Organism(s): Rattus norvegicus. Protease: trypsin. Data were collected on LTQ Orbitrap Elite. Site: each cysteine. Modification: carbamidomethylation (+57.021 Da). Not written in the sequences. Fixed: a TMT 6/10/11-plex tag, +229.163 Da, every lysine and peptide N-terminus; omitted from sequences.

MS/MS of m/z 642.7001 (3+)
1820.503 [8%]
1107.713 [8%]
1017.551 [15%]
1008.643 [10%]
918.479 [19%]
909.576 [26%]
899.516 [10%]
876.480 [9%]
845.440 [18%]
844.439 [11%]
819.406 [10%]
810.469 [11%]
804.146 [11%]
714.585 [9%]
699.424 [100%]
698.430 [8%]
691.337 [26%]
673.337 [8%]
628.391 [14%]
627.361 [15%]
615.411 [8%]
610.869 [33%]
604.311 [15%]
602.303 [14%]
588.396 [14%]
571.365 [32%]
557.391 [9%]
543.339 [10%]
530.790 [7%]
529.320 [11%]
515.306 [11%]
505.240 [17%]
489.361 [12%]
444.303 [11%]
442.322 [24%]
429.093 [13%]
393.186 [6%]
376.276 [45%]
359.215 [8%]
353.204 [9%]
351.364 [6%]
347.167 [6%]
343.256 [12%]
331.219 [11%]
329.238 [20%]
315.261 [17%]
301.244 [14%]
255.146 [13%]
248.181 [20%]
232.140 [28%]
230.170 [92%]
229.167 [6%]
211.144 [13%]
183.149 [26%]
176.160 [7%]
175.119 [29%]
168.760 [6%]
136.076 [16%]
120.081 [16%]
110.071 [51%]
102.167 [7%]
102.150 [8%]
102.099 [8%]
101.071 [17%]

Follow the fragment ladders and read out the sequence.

Precursor m/z = 642.7001, charge = 3+, neutral mass = 1925.078 Da.

Starting from water plus a proton (19.018), the y series reads from the C-terminus:
y1 175.119: +156.101 = R
y2 232.140: +57.021 = G
y3 347.167: +115.027 = D
y5 505.240: +158.073 = a gap that fits A + S, or G + T (order open)
y6 604.311: +99.071 = V
y7 691.337: +87.026 = S
y8 819.406: +128.069 = Q
y9 918.479: +99.073 = V
y10 1017.551: +99.072 = V
MH+ - last y ion: 908.53 = an unread stretch

b series, N-terminal residue first, counted from a proton (1.007):
b1 329.238: +328.231 = V with the terminal +229.16
b2 442.322: +113.084 = L/I
b3 571.365: +129.043 = E
b4 699.424: +128.059 = Q
b6 909.576: +210.152 = a gap that fits L/I + P (order open)
b7 1008.643: +99.067 = V
b8 1107.713: +99.070 = V

Sequence with mass gaps: VLEQ[210.152]VVQSV[158.073]DGR. Any L could be I.

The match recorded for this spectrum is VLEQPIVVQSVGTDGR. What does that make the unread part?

Gap 210.152 -> PI (210.137)
Gap 158.073 -> GT (158.069)
Peptide mass: 1925.078 Da (calculated).

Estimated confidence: firm
Assignments: 699.42: b4 | 230.17: cleaved tag | 571.37: b3 | 175.12: y1 | 232.14: y2 | 909.58: b6 | 691.34: y7 | 442.32: b2 | 329.24: b1 | 918.48: y9 | 505.24: y5 | 101.07: imm(Q) | 604.31: y6 | 1017.55: y10 | 301.24: a1 | 1008.64: b7 | 819.41: y8 | 1107.71: b8 | 673.34: y7-H2O | 347.17: y3